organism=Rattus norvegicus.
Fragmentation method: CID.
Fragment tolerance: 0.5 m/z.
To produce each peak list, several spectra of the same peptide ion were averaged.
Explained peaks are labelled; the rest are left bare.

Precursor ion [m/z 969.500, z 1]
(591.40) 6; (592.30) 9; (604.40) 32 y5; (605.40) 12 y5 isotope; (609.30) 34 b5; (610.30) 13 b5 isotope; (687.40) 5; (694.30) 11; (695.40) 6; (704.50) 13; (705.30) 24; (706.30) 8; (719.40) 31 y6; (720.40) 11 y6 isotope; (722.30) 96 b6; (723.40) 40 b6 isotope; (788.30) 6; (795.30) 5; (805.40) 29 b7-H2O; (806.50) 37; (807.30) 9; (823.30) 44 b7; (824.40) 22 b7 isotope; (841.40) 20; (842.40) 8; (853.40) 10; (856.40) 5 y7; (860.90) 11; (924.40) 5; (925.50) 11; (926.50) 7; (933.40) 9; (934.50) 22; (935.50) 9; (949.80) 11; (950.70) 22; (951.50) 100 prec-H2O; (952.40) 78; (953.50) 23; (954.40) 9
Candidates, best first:
1) LHDNEITK, probability 99%
Modifications: none | Elemental formula: C41H68N12O15 | Theoretical neutral mass: 968.4927 Da | Bond coverage: 6 of 7 | Protein match: Decorin (Dcn, Q01129) | Protein positions: 152-159 | Organism: Rattus norvegicus